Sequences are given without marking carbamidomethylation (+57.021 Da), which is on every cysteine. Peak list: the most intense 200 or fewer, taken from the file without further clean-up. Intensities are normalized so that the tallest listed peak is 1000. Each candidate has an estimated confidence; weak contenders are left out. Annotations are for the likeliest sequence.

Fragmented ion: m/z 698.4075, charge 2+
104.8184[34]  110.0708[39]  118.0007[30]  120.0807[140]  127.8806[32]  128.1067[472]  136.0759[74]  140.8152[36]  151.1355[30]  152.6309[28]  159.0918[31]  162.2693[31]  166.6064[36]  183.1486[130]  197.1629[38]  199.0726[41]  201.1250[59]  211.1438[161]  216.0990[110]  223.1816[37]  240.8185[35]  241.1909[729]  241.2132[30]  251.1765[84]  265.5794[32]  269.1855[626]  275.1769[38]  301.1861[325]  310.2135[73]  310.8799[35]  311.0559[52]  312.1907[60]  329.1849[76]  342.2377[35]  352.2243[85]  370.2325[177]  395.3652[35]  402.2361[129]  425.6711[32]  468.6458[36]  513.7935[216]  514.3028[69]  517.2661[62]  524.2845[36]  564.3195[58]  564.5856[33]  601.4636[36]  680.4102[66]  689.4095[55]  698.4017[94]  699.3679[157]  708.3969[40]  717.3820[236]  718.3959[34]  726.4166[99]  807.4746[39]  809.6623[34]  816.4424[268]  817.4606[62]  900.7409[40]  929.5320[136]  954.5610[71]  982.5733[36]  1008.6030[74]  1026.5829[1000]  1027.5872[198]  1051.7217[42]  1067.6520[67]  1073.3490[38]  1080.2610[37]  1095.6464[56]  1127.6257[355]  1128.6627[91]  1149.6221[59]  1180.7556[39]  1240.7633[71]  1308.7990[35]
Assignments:
301.1861,y(3)
402.2361,y(4)
517.2661,y(5)
717.3820,y(7)
816.4424,y(8)
929.5320,y(9)
1026.5829,y(10)
513.7935,y(10)^2
1127.6257,y(11)
564.3195,y(11)^2
269.1855,b(2)
370.2325,b(3)
1095.6464,b(10)
251.1765,b(2)-H2O
352.2243,b(3)-H2O
128.1067,a(1)
241.1909,a(2)
342.2377,a(3)
689.4095,prec-H2O^2
183.1486,internal PL-CO
201.1250,internal SL
211.1438,internal PL
310.2135,internal PLV
312.1907,internal LTP
1027.5872,y(10) iso1
Suggested sequence: [Acetyl]-ILTPLVSLDTPGK [almost certain, 99%]
PTMs: acetylation on the N-terminus | Calculated monoisotopic mass: 1394.8021 Da | Error: -1.2 ppm | Intensity explained: 68% | From protein: Glyoxalase domain-containing protein 4 (GLOD4, Q9HC38) | Protein positions: 240-252 | Organism: Homo sapiens | Stretches of unproven order: I1-L2, S7-L8, P11-K13

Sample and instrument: The sample is from Homo sapiens. Protease: trypsin. The data were collected using HCD fragmentation.